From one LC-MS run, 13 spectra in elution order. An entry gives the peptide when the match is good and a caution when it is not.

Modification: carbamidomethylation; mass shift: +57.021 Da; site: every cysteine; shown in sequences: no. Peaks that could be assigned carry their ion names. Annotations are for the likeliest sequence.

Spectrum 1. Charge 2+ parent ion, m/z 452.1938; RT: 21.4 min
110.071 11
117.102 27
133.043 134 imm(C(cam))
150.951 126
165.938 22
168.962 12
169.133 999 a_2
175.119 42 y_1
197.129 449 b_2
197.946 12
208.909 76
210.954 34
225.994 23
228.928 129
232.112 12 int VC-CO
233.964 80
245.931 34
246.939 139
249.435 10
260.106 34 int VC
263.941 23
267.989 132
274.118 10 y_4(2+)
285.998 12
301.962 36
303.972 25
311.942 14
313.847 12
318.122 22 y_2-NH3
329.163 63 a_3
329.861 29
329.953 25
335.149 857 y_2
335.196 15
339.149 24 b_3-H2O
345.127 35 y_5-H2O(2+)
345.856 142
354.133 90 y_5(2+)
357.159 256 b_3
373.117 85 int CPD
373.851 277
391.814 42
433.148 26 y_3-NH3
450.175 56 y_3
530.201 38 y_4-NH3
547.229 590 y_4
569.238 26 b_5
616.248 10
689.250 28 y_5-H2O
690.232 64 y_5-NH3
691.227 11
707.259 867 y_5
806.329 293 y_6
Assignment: PVCPDCR, probability 99%
Elemental formula: C35H58N12O12S2
Monoisotopic mass: 902.3739 Da
Neutral mass: 902.373 Da

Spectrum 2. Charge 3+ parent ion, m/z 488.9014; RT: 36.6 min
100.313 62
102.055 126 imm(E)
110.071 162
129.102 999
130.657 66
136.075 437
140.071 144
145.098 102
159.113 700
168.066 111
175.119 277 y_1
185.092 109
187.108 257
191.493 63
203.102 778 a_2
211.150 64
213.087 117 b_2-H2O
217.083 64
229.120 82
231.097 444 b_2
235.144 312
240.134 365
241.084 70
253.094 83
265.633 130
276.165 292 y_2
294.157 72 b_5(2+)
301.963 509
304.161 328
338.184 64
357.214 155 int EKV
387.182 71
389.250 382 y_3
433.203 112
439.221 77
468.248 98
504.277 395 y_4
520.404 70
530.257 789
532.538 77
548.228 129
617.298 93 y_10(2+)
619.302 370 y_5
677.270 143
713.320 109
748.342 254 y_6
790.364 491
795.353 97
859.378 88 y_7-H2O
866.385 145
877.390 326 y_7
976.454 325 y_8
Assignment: TEEKVEEDDLTR with an M+1 precursor, probability 99%
Elemental formula: C59H98N16O27
Monoisotopic mass: 1462.6787 Da
Neutral mass: 1463.682 Da (M+1 peak)

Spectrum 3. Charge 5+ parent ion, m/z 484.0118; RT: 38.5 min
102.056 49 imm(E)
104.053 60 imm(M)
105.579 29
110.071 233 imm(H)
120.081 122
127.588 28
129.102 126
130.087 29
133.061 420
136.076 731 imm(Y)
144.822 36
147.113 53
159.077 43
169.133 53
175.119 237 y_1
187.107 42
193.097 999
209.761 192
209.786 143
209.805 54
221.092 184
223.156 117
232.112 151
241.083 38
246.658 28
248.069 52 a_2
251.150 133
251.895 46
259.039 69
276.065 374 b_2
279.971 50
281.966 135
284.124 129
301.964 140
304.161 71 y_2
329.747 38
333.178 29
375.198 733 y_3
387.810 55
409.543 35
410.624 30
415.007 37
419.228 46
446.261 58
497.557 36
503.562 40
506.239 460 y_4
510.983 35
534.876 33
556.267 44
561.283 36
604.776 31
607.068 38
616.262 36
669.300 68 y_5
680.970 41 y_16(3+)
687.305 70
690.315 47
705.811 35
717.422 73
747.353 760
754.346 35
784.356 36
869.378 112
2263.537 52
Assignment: DCVPPREEHVEHM(+15.99)NYMAER with an M+1 precursor, probability 85%
Elemental formula: C99H151N31O34S3
Monoisotopic mass: 2414.0202 Da
Neutral mass: 2415.023 Da (M+1 peak)

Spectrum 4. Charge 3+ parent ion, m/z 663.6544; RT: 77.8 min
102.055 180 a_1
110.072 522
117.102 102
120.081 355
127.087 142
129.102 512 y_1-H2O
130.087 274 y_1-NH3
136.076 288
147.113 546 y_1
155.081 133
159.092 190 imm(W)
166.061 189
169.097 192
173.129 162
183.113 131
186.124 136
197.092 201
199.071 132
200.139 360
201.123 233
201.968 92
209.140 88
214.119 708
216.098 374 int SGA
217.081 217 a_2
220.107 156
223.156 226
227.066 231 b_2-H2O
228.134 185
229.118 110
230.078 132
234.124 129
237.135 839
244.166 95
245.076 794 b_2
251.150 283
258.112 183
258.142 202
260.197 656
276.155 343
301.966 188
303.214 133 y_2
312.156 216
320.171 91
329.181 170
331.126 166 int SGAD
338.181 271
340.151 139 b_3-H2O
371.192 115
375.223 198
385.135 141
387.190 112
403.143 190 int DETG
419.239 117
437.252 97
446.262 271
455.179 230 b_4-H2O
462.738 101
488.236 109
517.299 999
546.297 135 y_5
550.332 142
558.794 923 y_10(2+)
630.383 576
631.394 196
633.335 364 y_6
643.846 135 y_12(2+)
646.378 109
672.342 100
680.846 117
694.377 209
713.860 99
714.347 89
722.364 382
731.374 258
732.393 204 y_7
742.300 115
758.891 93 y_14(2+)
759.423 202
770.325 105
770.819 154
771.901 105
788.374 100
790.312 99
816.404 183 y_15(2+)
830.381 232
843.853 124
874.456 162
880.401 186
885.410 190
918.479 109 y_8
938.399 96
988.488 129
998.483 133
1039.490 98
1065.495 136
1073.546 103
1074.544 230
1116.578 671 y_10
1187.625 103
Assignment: EDIDETGIPTWVSGADRK, probability 99%
Elemental formula: C85H133N23O32
Monoisotopic mass: 1987.9487 Da
Neutral mass: 1987.941 Da

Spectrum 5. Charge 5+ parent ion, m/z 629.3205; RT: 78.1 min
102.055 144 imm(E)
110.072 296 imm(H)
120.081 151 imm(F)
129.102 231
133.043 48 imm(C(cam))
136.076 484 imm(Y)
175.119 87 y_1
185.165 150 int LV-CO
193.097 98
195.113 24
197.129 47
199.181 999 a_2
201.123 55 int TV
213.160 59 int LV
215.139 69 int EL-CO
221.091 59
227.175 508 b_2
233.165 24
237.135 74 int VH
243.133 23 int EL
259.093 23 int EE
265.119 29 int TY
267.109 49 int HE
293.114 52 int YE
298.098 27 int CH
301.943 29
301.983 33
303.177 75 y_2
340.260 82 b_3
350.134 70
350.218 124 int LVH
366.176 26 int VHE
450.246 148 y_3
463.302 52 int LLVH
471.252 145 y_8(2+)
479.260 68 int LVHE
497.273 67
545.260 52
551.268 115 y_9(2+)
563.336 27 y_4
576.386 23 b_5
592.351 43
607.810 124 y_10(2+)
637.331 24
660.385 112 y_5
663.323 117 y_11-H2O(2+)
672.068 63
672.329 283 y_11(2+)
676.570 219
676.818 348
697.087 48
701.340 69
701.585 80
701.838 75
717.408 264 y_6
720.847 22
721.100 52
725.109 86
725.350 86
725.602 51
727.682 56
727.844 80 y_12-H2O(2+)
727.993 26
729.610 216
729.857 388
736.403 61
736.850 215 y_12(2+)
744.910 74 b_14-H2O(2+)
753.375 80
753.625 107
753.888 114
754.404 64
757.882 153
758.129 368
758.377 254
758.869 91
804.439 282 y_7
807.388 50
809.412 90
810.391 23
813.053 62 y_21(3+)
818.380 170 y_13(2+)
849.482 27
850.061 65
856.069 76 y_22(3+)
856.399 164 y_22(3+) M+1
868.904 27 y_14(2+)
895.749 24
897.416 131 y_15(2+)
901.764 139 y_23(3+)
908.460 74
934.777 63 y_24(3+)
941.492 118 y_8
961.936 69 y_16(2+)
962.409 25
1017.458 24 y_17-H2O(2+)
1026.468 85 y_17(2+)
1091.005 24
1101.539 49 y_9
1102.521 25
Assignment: ILLVHEGTVKEEGTYEELCHSGPLFQR with an M+1 precursor, probability 99%
Elemental formula: C139H217N37O44S
Monoisotopic mass: 3140.5601 Da
Neutral mass: 3141.566 Da (M+1 peak)

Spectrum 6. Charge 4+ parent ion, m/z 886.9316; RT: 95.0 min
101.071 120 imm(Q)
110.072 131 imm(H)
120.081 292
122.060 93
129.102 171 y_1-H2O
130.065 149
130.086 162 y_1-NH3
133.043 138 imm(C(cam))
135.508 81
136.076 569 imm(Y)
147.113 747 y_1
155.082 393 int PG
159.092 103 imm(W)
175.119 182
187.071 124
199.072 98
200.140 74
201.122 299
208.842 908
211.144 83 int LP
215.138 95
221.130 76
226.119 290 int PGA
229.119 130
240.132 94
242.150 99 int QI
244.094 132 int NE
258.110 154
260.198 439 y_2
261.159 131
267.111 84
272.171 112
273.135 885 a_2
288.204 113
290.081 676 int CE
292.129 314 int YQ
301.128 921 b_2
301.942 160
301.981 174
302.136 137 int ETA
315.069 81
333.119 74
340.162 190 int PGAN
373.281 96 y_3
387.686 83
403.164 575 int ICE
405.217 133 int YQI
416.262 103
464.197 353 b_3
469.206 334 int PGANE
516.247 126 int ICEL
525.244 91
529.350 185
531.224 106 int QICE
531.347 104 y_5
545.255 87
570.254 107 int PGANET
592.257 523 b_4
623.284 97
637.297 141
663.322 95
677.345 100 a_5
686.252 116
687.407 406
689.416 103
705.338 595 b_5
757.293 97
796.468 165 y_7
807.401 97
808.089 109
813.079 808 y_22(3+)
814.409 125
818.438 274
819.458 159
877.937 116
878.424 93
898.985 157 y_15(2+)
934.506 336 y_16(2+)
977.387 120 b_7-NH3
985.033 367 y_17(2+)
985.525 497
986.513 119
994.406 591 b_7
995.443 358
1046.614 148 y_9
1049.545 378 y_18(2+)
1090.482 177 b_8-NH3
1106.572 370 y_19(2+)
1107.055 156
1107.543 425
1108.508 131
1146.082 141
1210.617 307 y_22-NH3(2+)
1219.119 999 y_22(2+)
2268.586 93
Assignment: NWYQICELPGANETACSQYVLHLHQTGLLK with an M+1 precursor, probability 90%; or NWYQICELPGAN(+0.98)ETACSQYVLHLHQTGLLK, probability 10%
Either deamidation, or the instrument picked a heavier isotope.
Elemental formula: C157H239N43O47S2
Monoisotopic mass: 3542.7075 Da
Neutral mass: 3543.697 Da (M+1 peak)

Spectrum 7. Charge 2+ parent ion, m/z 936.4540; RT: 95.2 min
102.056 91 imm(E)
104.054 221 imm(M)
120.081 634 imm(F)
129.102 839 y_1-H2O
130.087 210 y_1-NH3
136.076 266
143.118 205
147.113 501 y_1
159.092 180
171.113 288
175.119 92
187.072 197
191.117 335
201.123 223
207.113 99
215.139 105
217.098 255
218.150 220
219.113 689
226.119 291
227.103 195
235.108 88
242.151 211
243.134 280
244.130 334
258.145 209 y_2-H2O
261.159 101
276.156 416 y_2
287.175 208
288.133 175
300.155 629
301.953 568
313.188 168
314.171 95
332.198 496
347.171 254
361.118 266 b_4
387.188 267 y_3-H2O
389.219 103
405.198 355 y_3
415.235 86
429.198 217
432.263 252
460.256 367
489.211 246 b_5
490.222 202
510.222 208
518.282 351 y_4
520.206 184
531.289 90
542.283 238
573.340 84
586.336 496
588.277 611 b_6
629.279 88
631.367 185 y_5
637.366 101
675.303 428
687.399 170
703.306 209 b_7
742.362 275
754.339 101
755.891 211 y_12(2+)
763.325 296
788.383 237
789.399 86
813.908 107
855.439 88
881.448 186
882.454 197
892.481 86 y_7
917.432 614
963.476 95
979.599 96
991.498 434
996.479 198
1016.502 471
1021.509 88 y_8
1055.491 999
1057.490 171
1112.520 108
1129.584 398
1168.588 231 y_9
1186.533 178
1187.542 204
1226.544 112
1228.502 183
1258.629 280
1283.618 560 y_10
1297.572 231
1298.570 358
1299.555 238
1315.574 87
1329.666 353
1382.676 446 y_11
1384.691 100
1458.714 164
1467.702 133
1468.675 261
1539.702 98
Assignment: GGMDKVDFENFLLEEK with an M+1 precursor, probability 99%
Elemental formula: C83H127N19O28S
Monoisotopic mass: 1869.8819 Da
Neutral mass: 1870.893 Da (M+1 peak)

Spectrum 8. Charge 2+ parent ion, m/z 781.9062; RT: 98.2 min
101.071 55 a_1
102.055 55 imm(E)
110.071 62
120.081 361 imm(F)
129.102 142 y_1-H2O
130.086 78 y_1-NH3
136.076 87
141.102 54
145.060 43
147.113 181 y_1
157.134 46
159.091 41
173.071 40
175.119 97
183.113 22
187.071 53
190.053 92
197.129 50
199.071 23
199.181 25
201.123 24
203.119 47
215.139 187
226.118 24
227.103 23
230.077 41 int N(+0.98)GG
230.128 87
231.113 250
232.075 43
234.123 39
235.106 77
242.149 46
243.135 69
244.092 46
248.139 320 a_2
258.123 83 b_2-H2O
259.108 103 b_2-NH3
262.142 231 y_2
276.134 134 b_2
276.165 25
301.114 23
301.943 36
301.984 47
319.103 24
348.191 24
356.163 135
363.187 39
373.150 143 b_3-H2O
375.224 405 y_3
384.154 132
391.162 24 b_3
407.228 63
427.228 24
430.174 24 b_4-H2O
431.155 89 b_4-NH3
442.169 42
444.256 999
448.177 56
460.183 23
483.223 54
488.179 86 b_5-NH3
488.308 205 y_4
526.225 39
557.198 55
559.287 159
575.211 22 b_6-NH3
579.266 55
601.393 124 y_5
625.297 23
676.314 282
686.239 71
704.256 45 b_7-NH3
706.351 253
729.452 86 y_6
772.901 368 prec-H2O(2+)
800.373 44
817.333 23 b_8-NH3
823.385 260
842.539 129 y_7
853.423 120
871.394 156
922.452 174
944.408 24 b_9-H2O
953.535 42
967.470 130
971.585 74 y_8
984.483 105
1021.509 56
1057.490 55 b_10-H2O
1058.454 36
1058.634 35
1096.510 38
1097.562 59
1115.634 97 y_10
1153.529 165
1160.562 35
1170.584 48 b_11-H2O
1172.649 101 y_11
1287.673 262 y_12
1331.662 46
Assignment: QFN(+0.98)GGSELQLILDK, probability 99%
Elemental formula: C69H111N17O24
Monoisotopic mass: 1561.7988 Da
Neutral mass: 1561.798 Da

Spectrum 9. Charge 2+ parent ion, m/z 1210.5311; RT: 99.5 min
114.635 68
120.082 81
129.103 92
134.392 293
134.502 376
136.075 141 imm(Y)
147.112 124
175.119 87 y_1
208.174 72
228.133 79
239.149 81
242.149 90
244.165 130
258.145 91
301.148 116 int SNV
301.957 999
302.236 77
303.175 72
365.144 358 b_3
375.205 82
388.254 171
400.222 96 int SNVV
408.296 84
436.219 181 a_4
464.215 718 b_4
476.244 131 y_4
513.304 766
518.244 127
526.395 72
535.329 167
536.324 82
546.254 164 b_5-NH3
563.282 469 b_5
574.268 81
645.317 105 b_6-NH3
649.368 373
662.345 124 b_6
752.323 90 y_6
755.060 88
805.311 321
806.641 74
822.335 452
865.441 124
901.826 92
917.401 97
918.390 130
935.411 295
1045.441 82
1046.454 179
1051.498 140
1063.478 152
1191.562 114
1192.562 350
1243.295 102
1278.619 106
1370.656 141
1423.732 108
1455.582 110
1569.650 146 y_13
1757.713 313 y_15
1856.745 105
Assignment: YSNVVVGMNDTMENLM(+15.99)ESVDR with an M+1 precursor, probability 80%; or YSNVVVGMNDTM(+15.99)ENLMESVDR with an M+1 precursor, probability 5%
Positional isomers that this scan does not fully resolve.
Neutral mass: 2419.048 Da (M+1 peak)

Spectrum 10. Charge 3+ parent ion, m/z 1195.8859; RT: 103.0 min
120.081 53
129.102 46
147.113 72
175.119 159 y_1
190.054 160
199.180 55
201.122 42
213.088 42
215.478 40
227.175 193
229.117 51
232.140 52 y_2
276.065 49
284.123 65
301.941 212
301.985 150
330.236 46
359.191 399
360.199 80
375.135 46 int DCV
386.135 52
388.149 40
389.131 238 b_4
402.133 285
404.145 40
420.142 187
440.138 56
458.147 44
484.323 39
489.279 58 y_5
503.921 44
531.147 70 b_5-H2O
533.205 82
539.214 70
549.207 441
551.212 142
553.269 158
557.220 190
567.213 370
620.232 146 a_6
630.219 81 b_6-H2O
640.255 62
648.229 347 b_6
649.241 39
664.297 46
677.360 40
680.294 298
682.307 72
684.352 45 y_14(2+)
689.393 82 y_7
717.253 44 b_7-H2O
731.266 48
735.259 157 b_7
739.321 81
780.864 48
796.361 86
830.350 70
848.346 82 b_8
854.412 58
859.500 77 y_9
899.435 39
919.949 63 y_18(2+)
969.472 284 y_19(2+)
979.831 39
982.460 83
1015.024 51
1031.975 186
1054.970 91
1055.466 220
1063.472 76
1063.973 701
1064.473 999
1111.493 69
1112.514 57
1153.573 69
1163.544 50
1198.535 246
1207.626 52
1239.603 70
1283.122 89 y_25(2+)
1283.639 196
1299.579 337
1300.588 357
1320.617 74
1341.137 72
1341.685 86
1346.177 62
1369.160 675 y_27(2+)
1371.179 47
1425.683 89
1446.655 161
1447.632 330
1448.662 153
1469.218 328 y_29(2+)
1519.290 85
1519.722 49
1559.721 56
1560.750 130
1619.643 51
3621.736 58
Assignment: TGDDCVSIGDGTENLIVENVECGPGHGISIGSLGR with an M+1 precursor, probability 90%
Elemental formula: C146H238N44O57S2
Monoisotopic mass: 3583.6519 Da
Neutral mass: 3584.636 Da (M+1 peak)

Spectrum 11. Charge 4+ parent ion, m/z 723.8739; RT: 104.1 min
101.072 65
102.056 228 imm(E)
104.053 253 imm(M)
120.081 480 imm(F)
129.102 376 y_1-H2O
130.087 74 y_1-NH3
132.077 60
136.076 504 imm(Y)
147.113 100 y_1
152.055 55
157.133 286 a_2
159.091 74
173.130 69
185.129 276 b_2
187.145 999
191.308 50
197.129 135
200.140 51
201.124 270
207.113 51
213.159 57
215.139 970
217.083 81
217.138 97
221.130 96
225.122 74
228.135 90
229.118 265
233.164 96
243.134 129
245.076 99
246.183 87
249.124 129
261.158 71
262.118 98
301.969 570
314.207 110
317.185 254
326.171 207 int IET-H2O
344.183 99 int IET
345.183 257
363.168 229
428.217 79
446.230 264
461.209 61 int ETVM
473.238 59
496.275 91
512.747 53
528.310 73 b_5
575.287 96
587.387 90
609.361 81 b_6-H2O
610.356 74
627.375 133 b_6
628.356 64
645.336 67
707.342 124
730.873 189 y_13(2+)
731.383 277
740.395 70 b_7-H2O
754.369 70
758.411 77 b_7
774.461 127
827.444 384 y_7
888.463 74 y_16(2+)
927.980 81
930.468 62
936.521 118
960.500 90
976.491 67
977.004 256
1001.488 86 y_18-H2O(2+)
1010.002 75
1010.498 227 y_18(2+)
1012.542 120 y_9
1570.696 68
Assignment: IAIETVMIDESN(+0.98)LADYVGKPVFHAEK with an M+2 precursor, probability 50%; or IAIETVMIDESNLADYVGKPVFHAEK with an M+3 precursor, probability 40%
Either deamidation, or the instrument picked a heavier isotope.
Neutral mass: 2891.466 Da (M+2 peak)

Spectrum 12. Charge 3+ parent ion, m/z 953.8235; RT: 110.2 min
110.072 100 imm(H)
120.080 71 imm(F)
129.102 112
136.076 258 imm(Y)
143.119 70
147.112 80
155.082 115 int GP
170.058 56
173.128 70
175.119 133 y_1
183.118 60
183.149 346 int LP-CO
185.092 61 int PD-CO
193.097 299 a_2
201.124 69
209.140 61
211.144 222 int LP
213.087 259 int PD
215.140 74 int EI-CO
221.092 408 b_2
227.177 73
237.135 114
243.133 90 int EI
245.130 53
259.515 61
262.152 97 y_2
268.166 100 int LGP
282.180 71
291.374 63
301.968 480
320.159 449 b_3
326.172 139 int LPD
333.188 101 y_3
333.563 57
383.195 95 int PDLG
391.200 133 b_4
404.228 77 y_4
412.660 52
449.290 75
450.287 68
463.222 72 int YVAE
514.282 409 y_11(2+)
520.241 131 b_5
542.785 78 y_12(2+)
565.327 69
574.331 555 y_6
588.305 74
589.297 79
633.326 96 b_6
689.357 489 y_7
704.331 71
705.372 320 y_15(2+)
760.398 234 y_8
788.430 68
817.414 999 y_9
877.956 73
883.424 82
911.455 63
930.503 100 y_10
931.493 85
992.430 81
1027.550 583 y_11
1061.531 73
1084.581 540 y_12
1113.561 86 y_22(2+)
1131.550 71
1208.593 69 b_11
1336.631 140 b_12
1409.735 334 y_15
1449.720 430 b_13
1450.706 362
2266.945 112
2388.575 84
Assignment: GYVAEIYGAHFQLPDLGPIGAN(+0.98)GLAASR with an M+1 precursor, probability 90%
Elemental formula: C130H196N34O39
Monoisotopic mass: 2857.4399 Da
Neutral mass: 2858.449 Da (M+1 peak)

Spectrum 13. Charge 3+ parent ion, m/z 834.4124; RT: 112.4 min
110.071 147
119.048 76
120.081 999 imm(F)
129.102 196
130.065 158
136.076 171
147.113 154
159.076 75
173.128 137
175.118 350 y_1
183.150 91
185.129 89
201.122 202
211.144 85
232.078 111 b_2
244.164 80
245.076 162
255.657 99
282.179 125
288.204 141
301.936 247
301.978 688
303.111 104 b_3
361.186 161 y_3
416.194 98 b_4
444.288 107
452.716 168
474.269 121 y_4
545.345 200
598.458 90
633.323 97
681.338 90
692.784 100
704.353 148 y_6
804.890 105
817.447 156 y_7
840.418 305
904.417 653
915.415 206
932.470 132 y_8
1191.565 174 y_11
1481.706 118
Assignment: ACALIKDFELFSN(+0.98)GDLTEIGER with an M+2 precursor, probability 85%
Elemental formula: C109H171N27O38S
Monoisotopic mass: 2498.1999 Da
Neutral mass: 2500.215 Da (M+2 peak)

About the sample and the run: Species of origin: Arabidopsis thaliana. Atlas of the proteome and phosphoproteome of 30 tissues of Arabidopsis thaliana Col-0, with protein complex profiling by size-exclusion chromatography in leaf, flower and root, and a seed protein chase experiment with cycloheximide or MG132 over 8 to 24 h. Each sample was deeply fractionated offline, so runs are fractions of samples. Sample conditions: strain: Columbia-0; genotype: wild type. For digestion, trypsin was used. Spectra were acquired by HCD fragmentation; the instrument was Q Exactive HF.